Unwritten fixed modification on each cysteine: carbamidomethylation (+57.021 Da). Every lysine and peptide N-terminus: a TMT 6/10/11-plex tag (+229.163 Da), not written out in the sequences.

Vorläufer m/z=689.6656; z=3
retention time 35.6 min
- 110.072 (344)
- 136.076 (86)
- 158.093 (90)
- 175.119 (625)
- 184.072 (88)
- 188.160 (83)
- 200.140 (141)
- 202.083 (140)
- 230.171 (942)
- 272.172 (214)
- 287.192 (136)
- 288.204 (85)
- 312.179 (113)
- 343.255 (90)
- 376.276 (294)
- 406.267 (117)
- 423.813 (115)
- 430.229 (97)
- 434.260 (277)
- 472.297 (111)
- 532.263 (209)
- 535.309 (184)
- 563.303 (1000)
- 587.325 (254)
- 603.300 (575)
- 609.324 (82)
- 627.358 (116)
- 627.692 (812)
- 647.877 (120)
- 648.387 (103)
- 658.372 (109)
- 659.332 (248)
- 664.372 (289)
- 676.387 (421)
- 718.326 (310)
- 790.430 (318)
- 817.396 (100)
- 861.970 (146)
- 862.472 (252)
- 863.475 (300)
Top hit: GFELNSGSNDVDAGYHR
ID confidence: 99%
Modified residues: only the fixed ones
Calculated monoisotopic mass: 2065.9656 Da
Explained intensity: 61%
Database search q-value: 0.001
Source protein: Kelch-like protein 21 (Klhl21, Q3U410)
Location: 572-588
Organism: Mus musculus
Peak identities: {"110.072": "H immonium", "136.076": "Y immonium", "158.093": "y1-NH3", "175.119": "y1", "184.072": "int. NS-H2O", "202.083": "int. NS", "230.171": "tag ion", "287.192": "b1", "312.179": "y2", "406.267": "a2", "434.260": "b2", "532.263": "y4", "535.309": "a3", "563.303": "b3", "603.300": "y5", "658.372": "b4-H2O", "676.387": "b4", "718.326": "y6", "790.430": "b5", "817.396": "y7"}

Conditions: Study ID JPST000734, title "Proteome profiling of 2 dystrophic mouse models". Taxon: Mus musculus. Proteins were cut into peptides with trypsin. Mass spectrometer: Q Exactive. Fragmentation method: HCD.